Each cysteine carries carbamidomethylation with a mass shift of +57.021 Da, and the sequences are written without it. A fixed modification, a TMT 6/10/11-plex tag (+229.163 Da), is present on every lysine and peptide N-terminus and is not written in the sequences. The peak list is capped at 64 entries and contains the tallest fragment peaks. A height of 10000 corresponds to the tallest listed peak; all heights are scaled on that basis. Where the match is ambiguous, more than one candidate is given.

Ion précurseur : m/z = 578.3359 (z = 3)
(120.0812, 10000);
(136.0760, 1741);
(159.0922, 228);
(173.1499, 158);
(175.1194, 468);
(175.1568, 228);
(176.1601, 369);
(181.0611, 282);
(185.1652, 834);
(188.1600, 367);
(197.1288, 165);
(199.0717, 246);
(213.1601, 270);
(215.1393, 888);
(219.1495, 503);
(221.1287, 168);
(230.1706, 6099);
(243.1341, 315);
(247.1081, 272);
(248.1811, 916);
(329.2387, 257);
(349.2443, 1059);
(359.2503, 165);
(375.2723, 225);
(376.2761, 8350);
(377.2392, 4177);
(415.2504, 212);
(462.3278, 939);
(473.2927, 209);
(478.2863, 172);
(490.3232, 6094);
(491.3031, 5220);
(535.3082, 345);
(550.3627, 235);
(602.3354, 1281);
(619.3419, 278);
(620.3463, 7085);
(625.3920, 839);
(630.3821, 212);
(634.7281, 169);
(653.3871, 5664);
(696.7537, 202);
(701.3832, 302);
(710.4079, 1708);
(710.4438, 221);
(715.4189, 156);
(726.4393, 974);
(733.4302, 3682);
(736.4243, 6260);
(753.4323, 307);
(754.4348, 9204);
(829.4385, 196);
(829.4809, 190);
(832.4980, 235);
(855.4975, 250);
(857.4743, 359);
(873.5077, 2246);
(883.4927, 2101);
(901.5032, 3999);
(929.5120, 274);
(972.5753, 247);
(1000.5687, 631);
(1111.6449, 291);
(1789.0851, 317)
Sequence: FLYTFVIEDK
Certainty: firm
Competing matches: none close
Molecular formula: C79[13C]8H131N13[15N]2O21; Calculated monoisotopic mass: 1731.9853 Da; Precursor error: +0.3 ppm; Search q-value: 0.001; Neutral mass: 1731.986 Da; Order not fixed by the main ion series: none
Labelled peaks: 120.08 imm F, 136.08 imm Y, 185.17 int VI-CO, 213.16 int VI, 215.14 int IE-CO, 230.17 intact tag, 243.13 int IE, 349.24 a(1), 359.25 y(1)-NH3, 376.28 y(1), 377.24 b(1), 462.33 a(2), 473.29 y(2)-H2O, 490.32 b(2), 491.30 y(2), 602.34 y(3)-H2O, 620.35 y(3), 625.39 a(3), 653.39 b(3), 715.42 y(4)-H2O, 726.44 a(4), 733.43 y(4), 736.42 b(4)-H2O, 754.43 b(4), 832.50 y(5), 873.51 a(5), 883.49 b(5)-H2O, 901.50 b(5), 972.58 a(6), 1000.57 b(6)

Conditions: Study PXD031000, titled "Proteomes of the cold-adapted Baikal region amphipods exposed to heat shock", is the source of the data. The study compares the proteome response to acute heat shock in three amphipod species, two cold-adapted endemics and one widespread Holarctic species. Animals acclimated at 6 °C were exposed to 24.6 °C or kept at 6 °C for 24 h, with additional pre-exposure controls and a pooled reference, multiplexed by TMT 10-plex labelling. Sample details: organism: Eulimnogammarus verrucosus; material: whole body; mixed conditions: heat shock (24.6 °C, 24 h), control 6 °C before and after exposition, pooled reference. Proteins were digested with trypsin. Note that the instrument was Q Exactive. The peak lists were processed by MaxQuant, which moves fragments of known charge to their 1+ m/z.